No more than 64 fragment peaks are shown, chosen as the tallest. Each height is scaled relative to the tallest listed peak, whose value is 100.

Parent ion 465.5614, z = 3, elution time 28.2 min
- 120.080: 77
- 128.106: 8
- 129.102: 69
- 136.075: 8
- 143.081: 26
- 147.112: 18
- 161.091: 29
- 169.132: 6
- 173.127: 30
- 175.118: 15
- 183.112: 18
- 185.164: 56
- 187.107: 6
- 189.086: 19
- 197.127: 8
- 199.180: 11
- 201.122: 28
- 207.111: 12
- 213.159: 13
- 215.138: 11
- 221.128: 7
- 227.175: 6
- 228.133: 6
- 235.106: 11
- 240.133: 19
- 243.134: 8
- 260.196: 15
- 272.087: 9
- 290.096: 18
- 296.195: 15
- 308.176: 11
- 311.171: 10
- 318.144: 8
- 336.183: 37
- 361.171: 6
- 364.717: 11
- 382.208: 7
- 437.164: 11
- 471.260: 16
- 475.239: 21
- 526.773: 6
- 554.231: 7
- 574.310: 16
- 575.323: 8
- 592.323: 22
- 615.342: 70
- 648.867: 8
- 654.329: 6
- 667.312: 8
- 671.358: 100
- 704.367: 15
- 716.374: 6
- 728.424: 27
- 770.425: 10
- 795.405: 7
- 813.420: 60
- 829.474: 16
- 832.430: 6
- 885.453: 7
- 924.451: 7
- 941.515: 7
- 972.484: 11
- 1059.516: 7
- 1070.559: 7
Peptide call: STFSSDVPVYHR (confidence 0.99)
Calculated monoisotopic mass: 1393.6626 Da
Error: -0.2 ppm
Explained intensity: 36%
Bond coverage: 9 of 11
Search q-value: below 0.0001
Protein: Paired amphipathic helix protein sin-3 (sin-3, A5JYW9)
Position in protein: 298-309
Protein's organism: Caenorhabditis elegans
Fragment assignments:
120.080: imm F
136.075: imm Y
161.091: a2
175.118: y1
189.086: b2
272.087: int SSD-H2O
290.096: int SSD
296.195: int VPV
318.144: b3-H2O
336.183: y5²⁺
437.164: int FSSD
475.239: y3
574.310: y4
671.358: y5
770.425: y6
885.453: y7
972.484: y8
1059.516: y9

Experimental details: The sample comes from Caenorhabditis elegans. Protein cleavage by trypsin. MS2 spectra: HCD, acquired on Orbitrap Exploris 480.